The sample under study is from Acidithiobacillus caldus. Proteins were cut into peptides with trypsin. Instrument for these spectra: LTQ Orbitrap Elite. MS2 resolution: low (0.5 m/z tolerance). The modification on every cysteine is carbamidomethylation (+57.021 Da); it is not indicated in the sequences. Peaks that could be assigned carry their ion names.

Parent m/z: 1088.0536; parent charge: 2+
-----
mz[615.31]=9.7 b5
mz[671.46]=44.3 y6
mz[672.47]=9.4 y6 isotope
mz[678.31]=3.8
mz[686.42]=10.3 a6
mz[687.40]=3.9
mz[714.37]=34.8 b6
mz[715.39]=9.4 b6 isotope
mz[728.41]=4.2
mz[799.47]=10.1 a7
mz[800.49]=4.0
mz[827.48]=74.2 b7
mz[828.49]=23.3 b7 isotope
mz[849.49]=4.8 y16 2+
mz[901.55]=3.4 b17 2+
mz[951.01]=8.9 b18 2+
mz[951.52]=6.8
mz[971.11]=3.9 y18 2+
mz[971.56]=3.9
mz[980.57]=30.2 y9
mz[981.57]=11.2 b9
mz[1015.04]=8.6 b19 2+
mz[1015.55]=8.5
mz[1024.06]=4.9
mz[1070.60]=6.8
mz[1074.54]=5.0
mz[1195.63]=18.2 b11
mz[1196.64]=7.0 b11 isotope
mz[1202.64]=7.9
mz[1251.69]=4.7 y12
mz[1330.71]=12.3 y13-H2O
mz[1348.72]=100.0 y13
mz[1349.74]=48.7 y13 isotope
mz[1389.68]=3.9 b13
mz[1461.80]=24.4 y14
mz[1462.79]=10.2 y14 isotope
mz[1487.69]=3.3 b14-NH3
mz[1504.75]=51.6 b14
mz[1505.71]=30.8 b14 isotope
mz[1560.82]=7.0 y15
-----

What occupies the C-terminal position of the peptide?
It is lysine (K).

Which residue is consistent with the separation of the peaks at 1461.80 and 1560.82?
The residue mass of valine (V) is 99.07, which matches the gap of 99.02.

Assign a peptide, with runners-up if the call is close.
AYGWHVIPGVDGHDPEAVKK
ID confidence: 99%